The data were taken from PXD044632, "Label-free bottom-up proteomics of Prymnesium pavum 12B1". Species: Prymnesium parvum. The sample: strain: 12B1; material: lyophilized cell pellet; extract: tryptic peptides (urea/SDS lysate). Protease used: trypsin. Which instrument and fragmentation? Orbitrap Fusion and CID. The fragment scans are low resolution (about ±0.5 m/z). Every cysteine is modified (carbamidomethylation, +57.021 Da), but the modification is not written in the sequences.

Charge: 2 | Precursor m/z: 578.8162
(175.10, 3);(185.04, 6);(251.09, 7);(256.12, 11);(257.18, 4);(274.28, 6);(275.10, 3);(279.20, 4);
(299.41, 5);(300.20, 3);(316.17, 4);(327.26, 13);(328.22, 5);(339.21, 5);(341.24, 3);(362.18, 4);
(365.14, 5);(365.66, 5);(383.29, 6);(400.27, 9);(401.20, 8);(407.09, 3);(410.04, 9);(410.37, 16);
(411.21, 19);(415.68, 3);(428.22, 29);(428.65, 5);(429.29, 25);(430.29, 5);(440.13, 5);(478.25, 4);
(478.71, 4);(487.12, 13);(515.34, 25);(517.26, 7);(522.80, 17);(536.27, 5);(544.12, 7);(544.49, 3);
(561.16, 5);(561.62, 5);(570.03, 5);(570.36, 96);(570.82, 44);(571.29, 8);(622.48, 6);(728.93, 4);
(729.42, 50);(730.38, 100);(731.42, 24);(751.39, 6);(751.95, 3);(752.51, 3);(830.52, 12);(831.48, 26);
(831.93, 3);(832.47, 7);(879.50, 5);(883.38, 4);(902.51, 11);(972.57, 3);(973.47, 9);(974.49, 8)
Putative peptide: LAAATPGTAEVR [firm, 99%]
Modified residues: none
Formula: C49H85N15O17
Theoretical neutral mass: 1155.6248 Da
Explained intensity: 24%
Cleavages seen: 6 of 11
Neutral mass: 1155.618 Da
Stretches of unproven order: L1-A2, P6-E10
What each peak is: y1+ at 175.10, y2+ at 274.28, y7+ at 729.42, y8+ at 830.52, y10+ at 972.57, y10++ at 487.12, b3+ at 256.12, b4+ at 327.26, b5+ at 428.22, b10+ at 883.38, b5-H2O+ at 410.37, b5-NH3+ at 411.21, a5+ at 400.27